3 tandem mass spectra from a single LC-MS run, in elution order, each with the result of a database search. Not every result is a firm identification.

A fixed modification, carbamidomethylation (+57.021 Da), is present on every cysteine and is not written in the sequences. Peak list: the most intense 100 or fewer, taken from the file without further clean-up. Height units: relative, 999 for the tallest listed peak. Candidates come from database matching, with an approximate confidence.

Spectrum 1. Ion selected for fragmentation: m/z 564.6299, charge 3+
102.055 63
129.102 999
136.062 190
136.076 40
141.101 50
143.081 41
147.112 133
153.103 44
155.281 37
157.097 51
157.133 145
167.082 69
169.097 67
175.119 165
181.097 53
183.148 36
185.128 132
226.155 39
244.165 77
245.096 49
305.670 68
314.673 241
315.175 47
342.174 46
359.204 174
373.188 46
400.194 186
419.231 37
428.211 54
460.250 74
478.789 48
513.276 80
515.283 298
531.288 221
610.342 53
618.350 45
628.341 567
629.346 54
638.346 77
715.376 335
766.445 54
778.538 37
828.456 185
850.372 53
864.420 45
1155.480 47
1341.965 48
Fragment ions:
102.055	imm(E)
141.101	int. PA-CO
169.097	int. PA
175.119	y1
305.670	y6-H2O^2
314.673	y6^2
315.175	y6^2 M+1
342.174	y3-NH3
359.204	y3
428.211	b4-H3PO4
460.250	y4
513.276	y5-H2O
531.288	y5
618.350	b12-H3PO4^2
628.341	y6
629.346	y6 M+1
638.346	b6-H3PO4
715.376	y7
766.445	b7-H3PO4
828.456	y8
864.420	b7
Sequence: KTES[Phospho]PIKLSPATPSR (fairly confident); alternatively KT[Phospho]ESPIKLSPATPSR (doubtful)
Modifications: phosphorylation on S4; Molecular formula: C70H123N20O26P; Calculated monoisotopic mass: 1690.8655 Da; From protein: ATPase MORC2 (MORC2, Q9Y6X9)

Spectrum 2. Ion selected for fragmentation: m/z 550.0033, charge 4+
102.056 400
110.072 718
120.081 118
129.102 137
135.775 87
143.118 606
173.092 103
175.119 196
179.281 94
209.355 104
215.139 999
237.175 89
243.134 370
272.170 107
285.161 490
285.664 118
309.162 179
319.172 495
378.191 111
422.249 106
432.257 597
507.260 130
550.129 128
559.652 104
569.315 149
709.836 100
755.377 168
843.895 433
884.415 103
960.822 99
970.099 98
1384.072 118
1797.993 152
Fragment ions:
102.056	imm(E)
110.072	imm(H)
120.081	imm(F)
173.092	int. TA
175.119	y1
215.139	a2
243.134	b2
285.161	y5^2
285.664	y5^2 M+1
319.172	y3
378.191	y7^2
432.257	y4
569.315	y5
755.377	y7
843.895	y15-H3PO4^2
884.415	y8
Sequence: LEAVTARS[Phospho]FEEEGEHLGSR (tentative); alternatively LEAVT[Phospho]ARSFEEEGEHLGSR (doubtful)
From protein: Oxysterol-binding protein-related protein 1 (OSBPL1A, Q9BXW6)

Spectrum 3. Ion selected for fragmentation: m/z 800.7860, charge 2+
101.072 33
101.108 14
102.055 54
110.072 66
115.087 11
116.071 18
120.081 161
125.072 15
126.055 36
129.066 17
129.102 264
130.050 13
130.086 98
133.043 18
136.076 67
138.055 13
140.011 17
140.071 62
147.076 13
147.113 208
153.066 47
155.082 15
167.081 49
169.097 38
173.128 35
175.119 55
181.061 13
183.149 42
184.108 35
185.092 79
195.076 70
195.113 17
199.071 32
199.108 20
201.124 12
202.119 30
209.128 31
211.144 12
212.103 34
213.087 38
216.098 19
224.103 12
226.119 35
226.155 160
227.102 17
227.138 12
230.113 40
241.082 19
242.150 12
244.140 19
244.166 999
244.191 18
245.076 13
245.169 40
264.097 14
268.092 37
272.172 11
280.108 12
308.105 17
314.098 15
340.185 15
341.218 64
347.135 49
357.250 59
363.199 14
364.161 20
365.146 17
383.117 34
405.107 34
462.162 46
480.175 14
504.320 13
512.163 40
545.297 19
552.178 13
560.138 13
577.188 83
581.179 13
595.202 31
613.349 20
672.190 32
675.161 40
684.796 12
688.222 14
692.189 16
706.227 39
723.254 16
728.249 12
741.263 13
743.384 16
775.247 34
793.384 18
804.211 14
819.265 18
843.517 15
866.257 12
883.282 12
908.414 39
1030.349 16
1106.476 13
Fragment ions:
101.072	a1
101.108	imm(K)
102.055	imm(E)
120.081	imm(F)
129.102	y1-H2O
130.086	y1-NH3
133.043	imm(C(cam))
147.113	y1
183.149	int. IP-CO
202.119	a2
211.144	int. IP
212.103	b2-H2O
213.087	b2-NH3
226.155	y2-H2O
227.138	y2-NH3
230.113	b2
244.166	y2
245.076	int. DE
245.169	y2 M+1
308.105	int. CF
357.250	y3
405.107	int. DEC
504.320	y4
552.178	int. DECF
728.249	y11-NH3^2
793.384	y6
908.414	y7
1106.476	y9-H3PO4
Sequence: QTS[Phospho]T[Phospho]DDECFIPK (confident)
Modifications: phosphorylation on S3 and phosphorylation on T4; Molecular formula: C60H95N15O30P2S; Calculated monoisotopic mass: 1599.5565 Da; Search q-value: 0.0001; From protein: Cytohesin-interacting protein (CYTIP, O60759)

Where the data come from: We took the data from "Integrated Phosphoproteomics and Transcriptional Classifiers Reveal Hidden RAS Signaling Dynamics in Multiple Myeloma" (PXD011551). Sample origin: Homo sapiens. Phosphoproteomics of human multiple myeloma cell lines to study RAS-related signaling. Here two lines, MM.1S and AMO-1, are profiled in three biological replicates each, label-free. Proteolysis: trypsin. MS2 spectra: HCD, acquired on Q Exactive Plus.